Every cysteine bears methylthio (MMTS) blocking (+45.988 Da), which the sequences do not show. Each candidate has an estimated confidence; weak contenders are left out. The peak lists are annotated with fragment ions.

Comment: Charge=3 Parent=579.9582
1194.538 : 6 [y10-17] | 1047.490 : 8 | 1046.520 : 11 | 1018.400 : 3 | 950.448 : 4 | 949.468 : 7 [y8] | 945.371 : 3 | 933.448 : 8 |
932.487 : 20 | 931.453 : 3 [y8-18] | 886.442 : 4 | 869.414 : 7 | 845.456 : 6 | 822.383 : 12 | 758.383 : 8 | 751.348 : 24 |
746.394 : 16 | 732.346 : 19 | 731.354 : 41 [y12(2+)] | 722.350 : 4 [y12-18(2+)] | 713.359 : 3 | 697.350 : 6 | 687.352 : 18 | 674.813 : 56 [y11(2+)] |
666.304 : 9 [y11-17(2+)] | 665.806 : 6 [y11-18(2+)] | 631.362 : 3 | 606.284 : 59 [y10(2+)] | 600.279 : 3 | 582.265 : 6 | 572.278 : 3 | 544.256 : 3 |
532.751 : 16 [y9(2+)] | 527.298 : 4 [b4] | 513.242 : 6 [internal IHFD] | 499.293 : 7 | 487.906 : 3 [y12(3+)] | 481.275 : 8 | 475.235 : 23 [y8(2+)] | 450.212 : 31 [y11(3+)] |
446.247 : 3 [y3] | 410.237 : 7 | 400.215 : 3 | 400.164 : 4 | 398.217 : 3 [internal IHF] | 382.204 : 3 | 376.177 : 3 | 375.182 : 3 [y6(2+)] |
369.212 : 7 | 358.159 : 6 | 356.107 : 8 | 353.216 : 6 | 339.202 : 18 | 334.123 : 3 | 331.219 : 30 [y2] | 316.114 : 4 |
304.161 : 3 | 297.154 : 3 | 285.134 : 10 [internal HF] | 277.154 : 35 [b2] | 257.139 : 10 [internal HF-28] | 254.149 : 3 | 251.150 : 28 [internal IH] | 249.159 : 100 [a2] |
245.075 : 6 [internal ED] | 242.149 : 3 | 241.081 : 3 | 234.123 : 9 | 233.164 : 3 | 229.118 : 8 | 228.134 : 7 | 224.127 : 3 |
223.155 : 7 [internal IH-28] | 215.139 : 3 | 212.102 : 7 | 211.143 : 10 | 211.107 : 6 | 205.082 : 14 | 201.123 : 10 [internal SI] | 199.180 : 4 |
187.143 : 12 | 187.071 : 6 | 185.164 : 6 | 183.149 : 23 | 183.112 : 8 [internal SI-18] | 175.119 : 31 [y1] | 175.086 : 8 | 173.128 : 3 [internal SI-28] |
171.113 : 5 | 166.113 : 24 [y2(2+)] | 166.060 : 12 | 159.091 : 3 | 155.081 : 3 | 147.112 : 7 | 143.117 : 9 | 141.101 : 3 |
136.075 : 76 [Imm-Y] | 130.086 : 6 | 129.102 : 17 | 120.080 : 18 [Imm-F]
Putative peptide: YIIHFDSISSEDRR, almost certain, 99%
Chemical formula: C76H116N22O25; Calculated monoisotopic mass: 1736.8482 Da; Precursor error: +2.6 ppm; Intensity explained: 58%; Bonds covered: 9 of 13; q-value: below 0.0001; Protein match: Long-chain-fatty-acid--CoA ligase 1 (FAA1, P30624); Location: 199-212; Neutral mass: 1736.853 Da

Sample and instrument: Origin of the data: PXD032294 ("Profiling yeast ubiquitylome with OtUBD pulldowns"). The biological source of the sample is Saccharomyces cerevisiae. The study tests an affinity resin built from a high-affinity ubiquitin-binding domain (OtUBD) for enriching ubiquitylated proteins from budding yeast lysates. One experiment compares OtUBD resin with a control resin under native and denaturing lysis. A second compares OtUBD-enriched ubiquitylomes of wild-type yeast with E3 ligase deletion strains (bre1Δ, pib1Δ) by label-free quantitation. Experimental condition: material: whole cell lysate, affinity pulldown eluate; medium: YPD; time: mid-exponential phase. Protease used: trypsin. Instrument used: Q Exactive.